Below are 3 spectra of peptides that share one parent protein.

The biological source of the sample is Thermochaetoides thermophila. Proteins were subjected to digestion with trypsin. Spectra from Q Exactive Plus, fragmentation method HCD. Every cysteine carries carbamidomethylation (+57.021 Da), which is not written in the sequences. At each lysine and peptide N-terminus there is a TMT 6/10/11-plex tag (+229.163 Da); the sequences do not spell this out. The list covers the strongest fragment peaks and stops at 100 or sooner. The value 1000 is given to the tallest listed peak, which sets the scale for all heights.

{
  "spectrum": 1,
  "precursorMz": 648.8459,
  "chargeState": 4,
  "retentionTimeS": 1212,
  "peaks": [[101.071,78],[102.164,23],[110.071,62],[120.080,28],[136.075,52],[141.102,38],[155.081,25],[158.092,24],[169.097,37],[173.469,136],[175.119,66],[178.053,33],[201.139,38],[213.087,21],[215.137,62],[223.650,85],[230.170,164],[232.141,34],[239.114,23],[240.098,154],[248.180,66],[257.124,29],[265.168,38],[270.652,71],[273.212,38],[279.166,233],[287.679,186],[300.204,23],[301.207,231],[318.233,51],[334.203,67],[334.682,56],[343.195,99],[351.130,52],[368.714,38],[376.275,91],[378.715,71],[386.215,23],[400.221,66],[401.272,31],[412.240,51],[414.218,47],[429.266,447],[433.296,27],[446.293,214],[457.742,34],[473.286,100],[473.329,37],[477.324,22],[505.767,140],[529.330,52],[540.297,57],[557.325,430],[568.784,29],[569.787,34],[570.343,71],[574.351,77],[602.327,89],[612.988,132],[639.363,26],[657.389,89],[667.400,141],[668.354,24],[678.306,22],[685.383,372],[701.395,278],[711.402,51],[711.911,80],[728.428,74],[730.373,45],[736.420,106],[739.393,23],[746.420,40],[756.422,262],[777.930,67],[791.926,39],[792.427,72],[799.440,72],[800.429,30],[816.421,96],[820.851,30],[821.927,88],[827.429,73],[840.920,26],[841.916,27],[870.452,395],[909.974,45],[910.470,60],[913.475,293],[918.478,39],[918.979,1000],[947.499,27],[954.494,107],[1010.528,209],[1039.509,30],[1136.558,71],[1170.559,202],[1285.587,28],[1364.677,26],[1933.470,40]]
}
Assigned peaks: 175.119 -> y1 +R | 232.141 -> y2 +G | 473.286 -> y4 +QL | 602.327 -> y5 +E | 701.395 -> y6 +V | 816.421 -> y7 +D | 913.475 -> y8 +P | 1010.528 -> y9 +P | 505.767 -> y9^2+ | 1170.559 -> y10 +C | 1285.587 -> y11 +D | 821.927 -> y12^2+ +K | 870.452 -> y13^2+ +P | 918.979 -> y14^2+ +P | 612.988 -> y14^3+ | 954.494 -> y15^2+ +A | 301.207 -> b1 +A | 429.266 -> b2 +Q | 557.325 -> b3 +Q | 685.383 -> b4 +Q | 756.422 -> b5 +A | 711.911 -> b9^2+ | 791.926 -> b10^2+ +C | 158.092 -> y1-17 | 909.974 -> y14-18^2+ | 910.470 -> y14-17^2+ | 412.240 -> b2-17 | 540.297 -> b3-17 | 668.354 -> b4-17 | 739.393 -> b5-17 | 273.212 -> a1 | 401.272 -> a2 | 529.330 -> a3 | 657.389 -> a4 | 728.428 -> a5 | 141.102 -> int AP-28 | 169.097 -> int AP | 213.087 -> int PD | 257.124 -> int QQ | 570.343 -> int PKD | 667.400 -> int PPKD | 730.373 -> int PKDC | 827.429 -> int PPKDC | 101.071 -> Imm-Q | 230.170 -> cleaved tag | 792.427 -> b10^2+ 13C
Leading candidate: AQQQAPPKDCPPDVEQLGR (0.99)

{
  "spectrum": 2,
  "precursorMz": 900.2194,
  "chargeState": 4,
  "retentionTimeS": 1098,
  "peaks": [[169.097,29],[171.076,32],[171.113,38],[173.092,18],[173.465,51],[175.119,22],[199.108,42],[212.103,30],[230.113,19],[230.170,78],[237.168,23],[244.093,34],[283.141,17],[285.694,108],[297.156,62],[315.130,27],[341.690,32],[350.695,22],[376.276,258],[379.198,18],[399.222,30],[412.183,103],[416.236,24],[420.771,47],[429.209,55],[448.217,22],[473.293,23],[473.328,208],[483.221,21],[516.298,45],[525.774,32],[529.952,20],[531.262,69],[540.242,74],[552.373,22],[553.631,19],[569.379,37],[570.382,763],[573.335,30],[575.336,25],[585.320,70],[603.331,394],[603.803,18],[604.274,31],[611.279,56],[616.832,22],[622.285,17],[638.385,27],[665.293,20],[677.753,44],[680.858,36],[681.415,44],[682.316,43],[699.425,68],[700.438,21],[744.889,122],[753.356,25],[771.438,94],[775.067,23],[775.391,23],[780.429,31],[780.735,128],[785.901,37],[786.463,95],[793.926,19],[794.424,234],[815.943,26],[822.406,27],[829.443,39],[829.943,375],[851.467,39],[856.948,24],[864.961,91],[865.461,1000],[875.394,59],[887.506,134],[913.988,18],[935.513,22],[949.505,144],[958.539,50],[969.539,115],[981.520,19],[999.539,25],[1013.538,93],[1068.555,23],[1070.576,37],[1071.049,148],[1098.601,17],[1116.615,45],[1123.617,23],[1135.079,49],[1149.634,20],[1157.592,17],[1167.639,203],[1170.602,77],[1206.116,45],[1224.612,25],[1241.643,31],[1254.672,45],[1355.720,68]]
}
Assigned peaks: 376.276 -> y1 +K | 473.328 -> y2 +P | 237.168 -> y2^2+ | 570.382 -> y3 +P | 285.694 -> y3^2+ | 699.425 -> y4 +E | 786.463 -> y5 +S | 887.506 -> y6 +T | 958.539 -> y7 +A | 1116.615 -> y9 +GT | 416.236 -> b2 +AD | 531.262 -> b3 +D | 875.394 -> b6 +TQD | 616.832 -> b7^2+ +K | 680.858 -> b8^2+ +Q | 744.889 -> b9^2+ +Q | 794.424 -> b10^2+ +V | 829.943 -> b11^2+ +A | 865.461 -> b12^2+ +A | 913.988 -> b13^2+ +P | 949.505 -> b14^2+ +A | 1013.538 -> b15^2+ +Q | 1071.049 -> b16^2+ +D | 1135.079 -> b17^2+ +Q | 1170.602 -> b18^2+ +A | 1206.116 -> b19^2+ +A | 1241.643 -> b20^2+ +A | 552.373 -> y3-18 | 681.415 -> y4-18 | 1098.601 -> y9-18 | 585.320 -> y10-18^2+ | 856.948 -> b12-17^2+ | 169.097 -> int AP | 171.113 -> int VA | 173.092 -> int TA | 212.103 -> int TQ-18 | 230.113 -> int TQ | 244.093 -> int QD | 297.156 -> int PAQ | 315.130 -> int AQD | 412.183 -> int PAQD | 473.293 -> int DK | 540.242 -> int PAQDQ | 611.279 -> int PAQDQA | 230.170 -> cleaved tag
Leading candidate: ADDTQDKQQVAAPAQDQAAAGTATSEPPK (0.99)

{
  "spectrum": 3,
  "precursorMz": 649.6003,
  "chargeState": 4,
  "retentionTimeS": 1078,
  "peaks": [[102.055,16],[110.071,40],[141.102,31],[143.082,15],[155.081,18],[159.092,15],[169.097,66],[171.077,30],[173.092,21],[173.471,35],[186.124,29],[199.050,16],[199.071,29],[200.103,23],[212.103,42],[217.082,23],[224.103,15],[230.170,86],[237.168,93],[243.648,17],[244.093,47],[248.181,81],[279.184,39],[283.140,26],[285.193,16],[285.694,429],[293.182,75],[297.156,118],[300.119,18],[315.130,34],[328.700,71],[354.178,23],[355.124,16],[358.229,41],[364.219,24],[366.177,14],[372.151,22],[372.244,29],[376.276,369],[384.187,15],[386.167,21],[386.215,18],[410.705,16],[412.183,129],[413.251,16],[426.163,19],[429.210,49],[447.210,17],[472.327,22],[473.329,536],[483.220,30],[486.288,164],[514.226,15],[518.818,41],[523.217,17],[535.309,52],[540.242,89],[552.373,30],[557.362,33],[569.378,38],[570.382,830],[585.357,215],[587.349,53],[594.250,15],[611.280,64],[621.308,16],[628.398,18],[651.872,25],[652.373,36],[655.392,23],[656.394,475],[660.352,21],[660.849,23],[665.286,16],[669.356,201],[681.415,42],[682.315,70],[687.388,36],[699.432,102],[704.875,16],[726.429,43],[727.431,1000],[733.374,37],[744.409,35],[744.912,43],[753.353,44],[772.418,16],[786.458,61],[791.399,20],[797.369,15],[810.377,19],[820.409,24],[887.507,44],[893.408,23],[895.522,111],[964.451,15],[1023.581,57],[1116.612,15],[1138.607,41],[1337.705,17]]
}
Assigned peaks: 376.276 -> y1 +K | 473.329 -> y2 +P | 237.168 -> y2^2+ | 570.382 -> y3 +P | 285.694 -> y3^2+ | 699.432 -> y4 +E | 786.458 -> y5 +S | 887.507 -> y6 +T | 1116.612 -> y9 +GTA | 358.229 -> b1 +Q | 486.288 -> b2 +Q | 585.357 -> b3 +V | 656.394 -> b4 +A | 727.431 -> b5 +A | 895.522 -> b7 +PA | 1023.581 -> b8 +Q | 1138.607 -> b9 +D | 1337.705 -> b11 +QA | 552.373 -> y3-18 | 681.415 -> y4-18 | 557.362 -> a3 | 628.398 -> a4 | 141.102 -> int AP-28 | 143.082 -> int AA | 155.081 -> int TA-18 | 169.097 -> int AP | 173.092 -> int TA | 199.071 -> int SE-18 | 200.103 -> int AQ | 217.082 -> int SE | 244.093 -> int QD | 297.156 -> int PAQ | 315.130 -> int AQD | 372.151 -> int QDQ | 386.167 -> int DQAA | 412.183 -> int PAQD | 540.242 -> int PAQDQ | 611.280 -> int PAQDQA | 102.055 -> Imm-E | 230.170 -> cleaved tag
Leading candidate: QQVAAPAQDQAAAGTATSEPPK (0.99)

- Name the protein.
  Sulfhydryl oxidase (CTHT_0048490, G0SB10, Chaetomium thermophilum).

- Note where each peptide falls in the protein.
  ADDTQDKQQVAAPAQDQAAAGTATSEPPK (2-30), QQVAAPAQDQAAAGTATSEPPK (9-30), AQQQAPPKDCPPDVEQLGR (64-82).

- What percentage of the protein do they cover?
  48 out of 768 residues (6%).